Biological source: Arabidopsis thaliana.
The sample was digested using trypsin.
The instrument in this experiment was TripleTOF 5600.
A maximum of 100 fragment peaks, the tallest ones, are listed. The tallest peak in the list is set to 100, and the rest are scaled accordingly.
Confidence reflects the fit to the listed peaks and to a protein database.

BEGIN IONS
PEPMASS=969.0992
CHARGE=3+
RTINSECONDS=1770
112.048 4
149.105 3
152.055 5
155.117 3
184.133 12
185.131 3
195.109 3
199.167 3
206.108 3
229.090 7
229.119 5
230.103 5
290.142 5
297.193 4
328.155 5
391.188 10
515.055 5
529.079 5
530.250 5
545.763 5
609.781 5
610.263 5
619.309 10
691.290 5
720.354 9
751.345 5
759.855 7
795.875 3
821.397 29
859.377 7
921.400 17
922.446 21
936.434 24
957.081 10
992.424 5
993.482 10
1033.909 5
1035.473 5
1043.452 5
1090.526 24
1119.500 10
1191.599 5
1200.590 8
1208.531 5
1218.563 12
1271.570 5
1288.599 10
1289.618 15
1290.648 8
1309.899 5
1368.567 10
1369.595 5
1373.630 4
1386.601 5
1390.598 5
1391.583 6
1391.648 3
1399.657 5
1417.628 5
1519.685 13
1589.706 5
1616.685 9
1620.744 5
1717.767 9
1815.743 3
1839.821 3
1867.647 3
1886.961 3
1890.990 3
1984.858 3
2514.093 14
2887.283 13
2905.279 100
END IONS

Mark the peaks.
229.090: b2, 229.119: internal EV, 290.142: y2, 328.155: b3, 391.188: y3, 545.763: y10(2+), 609.781: b11(2+), 619.309: y5, 720.354: y6, 751.345: b14-18(2+), 759.855: y14-98(2+), 821.397: y7, 859.377: b16-98(2+), 921.400: b8, 922.446: y8, 936.434: precursor-98(3+), 992.424: b18(2+), 993.482: y9, 1043.452: y19(2+), 1090.526: y10, 1119.500: b10, 1208.531: b22(2+), 1218.563: b11, 1271.570: b12-18, 1288.599: y12-98, 1289.618: b12, 1368.567: y12-18, 1373.630: b13-17, 1386.601: y12, 1417.628: y13-98, 1519.685: b14, 1589.706: y15-98, 1616.685: y14, 1717.767: b16-98, 1815.743: b16, 1984.858: y18

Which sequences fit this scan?
NNVPEHETPTVATEES(+79.97)PATTTEVTDR
P(correct): 0.99

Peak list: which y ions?
y2, y3, y5, y6, y7, y8, y9, y10, y12, y14, y18 and y19.

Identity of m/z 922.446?
The signal at m/z 922.446 is annotated y8: the last 8 residues (TTTEVTDR), charge 1+.

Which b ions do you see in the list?
b2, b3, b8, b10, b11, b12, b14, b16, b18 and b22.

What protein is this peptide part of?
Dehydrin COR47 (COR47, P31168), residues 7 to 32; number of other genes with the same peptide: 1.